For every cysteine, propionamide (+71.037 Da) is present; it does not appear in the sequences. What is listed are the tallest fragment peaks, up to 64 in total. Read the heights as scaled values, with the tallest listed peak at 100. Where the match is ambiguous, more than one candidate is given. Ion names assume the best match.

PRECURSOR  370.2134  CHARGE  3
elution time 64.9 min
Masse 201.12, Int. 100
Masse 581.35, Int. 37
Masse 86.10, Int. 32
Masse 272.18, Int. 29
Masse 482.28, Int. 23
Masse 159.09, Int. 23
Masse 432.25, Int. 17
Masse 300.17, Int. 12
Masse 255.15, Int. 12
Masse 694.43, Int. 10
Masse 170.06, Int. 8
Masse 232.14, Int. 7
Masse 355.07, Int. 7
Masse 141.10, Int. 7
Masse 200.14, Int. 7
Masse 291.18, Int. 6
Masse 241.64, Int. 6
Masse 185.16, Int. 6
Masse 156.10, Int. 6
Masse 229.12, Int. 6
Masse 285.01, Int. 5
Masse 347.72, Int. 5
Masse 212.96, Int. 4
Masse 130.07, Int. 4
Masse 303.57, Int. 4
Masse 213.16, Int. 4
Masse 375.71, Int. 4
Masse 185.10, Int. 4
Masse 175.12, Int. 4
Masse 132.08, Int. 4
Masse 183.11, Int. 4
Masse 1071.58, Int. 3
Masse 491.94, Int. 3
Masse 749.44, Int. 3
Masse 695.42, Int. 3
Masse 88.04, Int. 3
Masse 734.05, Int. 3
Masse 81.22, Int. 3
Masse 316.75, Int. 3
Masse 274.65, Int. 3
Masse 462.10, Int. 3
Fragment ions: {"86.10": "immonium L/I", "88.04": "a1", "159.09": "immonium W", "175.12": "y1", "185.10": "y3^2", "185.16": "int LV-CO", "201.12": "a2", "213.16": "int LV", "229.12": "b2", "232.14": "y2", "241.64": "y4^2", "272.18": "int IW-CO", "291.18": "y5^2", "300.17": "int IW", "347.72": "y6^2", "432.25": "y7-NH3^2", "482.28": "y4", "581.35": "y5", "694.43": "y6"}
Assignment: DIWLVIHGR
Posterior probability: 99%
Chemical formula: C52H81N15O12 | Monoisotopic mass: 1107.6189 Da | Error: -0.5 ppm | Share of listed intensity explained: 76% | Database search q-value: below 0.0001 | Organism: Bos taurus

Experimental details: The sample material stems from Bos taurus. Sample conditions: strain: German Holstein; material: kidney cortex and medulla; medium: total mixed ration, 15% crude protein. Peptides were generated by digestion with trypsin. Data acquired on Q Exactive HF.